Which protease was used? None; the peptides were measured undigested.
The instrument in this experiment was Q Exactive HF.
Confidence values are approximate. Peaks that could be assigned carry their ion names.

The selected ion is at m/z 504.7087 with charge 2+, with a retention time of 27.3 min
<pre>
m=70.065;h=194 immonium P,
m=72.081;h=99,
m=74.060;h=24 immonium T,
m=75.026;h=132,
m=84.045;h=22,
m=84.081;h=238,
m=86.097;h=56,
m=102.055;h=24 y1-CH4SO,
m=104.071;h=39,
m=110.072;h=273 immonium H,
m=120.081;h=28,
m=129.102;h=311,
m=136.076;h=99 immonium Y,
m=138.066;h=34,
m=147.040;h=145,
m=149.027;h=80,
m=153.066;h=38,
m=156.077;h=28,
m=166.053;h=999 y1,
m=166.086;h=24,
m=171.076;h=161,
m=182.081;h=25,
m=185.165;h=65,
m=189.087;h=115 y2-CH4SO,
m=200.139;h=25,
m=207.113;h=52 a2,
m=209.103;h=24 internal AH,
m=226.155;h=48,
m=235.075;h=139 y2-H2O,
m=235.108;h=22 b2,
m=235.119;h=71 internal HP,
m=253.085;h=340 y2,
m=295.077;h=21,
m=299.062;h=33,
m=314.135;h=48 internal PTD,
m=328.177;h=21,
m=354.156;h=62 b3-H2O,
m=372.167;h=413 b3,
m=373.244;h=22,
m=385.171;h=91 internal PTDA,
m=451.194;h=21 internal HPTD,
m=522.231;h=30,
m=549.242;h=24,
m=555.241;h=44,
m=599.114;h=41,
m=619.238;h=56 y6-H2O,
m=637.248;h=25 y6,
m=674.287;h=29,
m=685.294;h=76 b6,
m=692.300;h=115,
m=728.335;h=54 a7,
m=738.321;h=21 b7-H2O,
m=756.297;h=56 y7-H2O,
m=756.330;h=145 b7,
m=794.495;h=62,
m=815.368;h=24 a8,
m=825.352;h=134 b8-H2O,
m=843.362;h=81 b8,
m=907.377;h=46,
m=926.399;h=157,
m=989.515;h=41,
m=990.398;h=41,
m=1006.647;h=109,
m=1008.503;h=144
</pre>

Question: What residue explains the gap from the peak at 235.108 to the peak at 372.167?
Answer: Gap of 137.059 observed, consistent with residue mass 137.059 for histidine (H).

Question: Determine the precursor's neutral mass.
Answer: It is 1007.403 Da, since (m/z − 1.00728) × 2 gives that value.

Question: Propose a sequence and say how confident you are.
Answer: YAHPTDASM[+15.9949]
Conf.: 0.99